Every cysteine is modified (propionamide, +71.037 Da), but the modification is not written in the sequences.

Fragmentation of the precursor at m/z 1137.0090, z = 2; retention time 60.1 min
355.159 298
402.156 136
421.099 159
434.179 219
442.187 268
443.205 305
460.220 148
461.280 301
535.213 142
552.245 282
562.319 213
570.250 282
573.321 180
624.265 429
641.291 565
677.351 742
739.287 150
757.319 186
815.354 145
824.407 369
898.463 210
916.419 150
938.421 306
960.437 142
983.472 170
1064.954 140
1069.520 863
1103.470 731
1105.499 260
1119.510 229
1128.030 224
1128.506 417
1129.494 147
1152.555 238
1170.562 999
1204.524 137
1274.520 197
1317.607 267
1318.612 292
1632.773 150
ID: DLNSQADS(fo)LMTSSAFDTSQVK (confidence 0.10); or (fo)-DLNSQADSLMTSSAFDTSQVK (confidence 0.10); or DLNS(fo)QADSLMTSSAFDTSQVK (confidence 0.10)
Measured neutral mass: 2272.003 Da
Marked peaks (top candidate): 1170.562: y11 | 1069.520: y10 | 677.351: y6 | 1103.470: b10 | 1128.506: prec-NH3++ | 824.407: y7 | 461.280: y4 | 1152.555: y11-H2O | 1128.030: prec-H2O++ | 562.319: y5 | 1274.520: b12-NH3 | 1204.524: b11

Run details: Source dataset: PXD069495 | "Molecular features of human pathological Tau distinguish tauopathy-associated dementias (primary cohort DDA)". The sample material stems from Homo sapiens. Experimental condition: material: cerebral cortex; clinical group: chronic traumatic encephalopathy; extract: sarkosyl-insoluble fraction. Protein cleavage by trypsin. The experiment used timsTOF Pro as its mass spectrometer.